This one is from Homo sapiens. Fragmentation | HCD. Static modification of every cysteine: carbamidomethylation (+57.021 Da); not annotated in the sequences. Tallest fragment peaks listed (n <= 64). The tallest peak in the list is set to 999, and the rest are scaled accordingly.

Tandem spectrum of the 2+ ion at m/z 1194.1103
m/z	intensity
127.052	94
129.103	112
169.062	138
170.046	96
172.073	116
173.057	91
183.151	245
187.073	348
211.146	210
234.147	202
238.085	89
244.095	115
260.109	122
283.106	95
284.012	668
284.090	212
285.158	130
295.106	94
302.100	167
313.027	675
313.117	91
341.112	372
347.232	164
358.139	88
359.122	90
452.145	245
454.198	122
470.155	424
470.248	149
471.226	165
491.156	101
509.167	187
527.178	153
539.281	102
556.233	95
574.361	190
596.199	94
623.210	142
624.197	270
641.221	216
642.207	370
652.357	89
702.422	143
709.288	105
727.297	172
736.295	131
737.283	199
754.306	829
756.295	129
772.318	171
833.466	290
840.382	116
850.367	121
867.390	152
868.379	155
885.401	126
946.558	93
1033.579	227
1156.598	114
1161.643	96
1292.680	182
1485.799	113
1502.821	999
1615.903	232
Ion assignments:
  129.103 y1-H2O
  169.062 b2-H2O
  172.073 int. GN
  173.057 int. GD
  183.151 int. LP-CO
  187.073 b2
  211.146 int. LP
  234.147 y2
  244.095 int. GEG
  260.109 int. MQ
  284.090 b3-H2O
  285.158 int. GNI
  302.100 b3
  341.112 b4-H2O
  347.232 y3
  358.139 int. GEGN
  359.122 b4
  470.155 b5-H2O
  470.248 int. PIMQ
  527.178 b6-H2O
  574.361 y5
  641.221 b7-H2O
  642.207 b7-NH3
  702.422 y6
  754.306 b8-H2O
  772.318 b8
  833.466 y7
  867.390 b9-H2O
  868.379 b9-NH3
  885.401 b9
  1033.579 y9
  1161.643 y10
  1292.680 y11
  1485.799 y13-NH3
  1502.821 y13
  1615.903 y14
Sequence: EGDGEGNILPIMQSIMQNLLSK
Match probability: 99%
Modifications: none | Intensity explained: 63% | Cleavages seen: 13 of 21 | Source protein: Peroxisomal biogenesis factor 19 (PEX19, P40855) | Residues: 164-185 | Observed mass: 2386.206 Da